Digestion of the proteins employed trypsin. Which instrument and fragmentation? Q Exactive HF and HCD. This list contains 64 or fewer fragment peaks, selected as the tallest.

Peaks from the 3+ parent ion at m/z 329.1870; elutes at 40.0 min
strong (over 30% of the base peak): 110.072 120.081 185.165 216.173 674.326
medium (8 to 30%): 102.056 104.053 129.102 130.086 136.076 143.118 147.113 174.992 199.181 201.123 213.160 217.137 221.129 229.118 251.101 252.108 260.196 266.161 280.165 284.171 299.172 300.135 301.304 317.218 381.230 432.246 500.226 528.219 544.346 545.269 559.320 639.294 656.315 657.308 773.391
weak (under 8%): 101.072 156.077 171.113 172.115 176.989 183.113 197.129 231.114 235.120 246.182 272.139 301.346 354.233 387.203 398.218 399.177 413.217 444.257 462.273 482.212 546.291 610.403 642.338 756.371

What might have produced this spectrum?
VLVEFNHK, probability 99%

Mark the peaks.
102.056 -> imm. E; 110.072 -> imm. H; 120.081 -> imm. F; 129.102 -> y1-H2O+; 130.086 -> y1-NH3+; 147.113 -> y1+; 185.165 -> a2+; 201.123 -> internal-VE-CO; 213.160 -> b2+; 229.118 -> internal-VE; 252.108 -> internal-NH; 266.161 -> y2-H2O+; 284.171 -> y2+; 387.203 -> y6++; 398.218 -> y3+; 399.177 -> internal-FNH; 528.219 -> internal-EFNH; 656.315 -> y5-H2O+; 657.308 -> y5-NH3+; 674.326 -> y5+; 756.371 -> y6-NH3+; 773.391 -> y6+

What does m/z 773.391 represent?
That's y6+ at m/z 773.391, in other words the last 6 residues (VEFNHK), charge 1+.

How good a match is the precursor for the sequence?
Against the calculated m/z of 329.1870, the error is -0.1 ppm.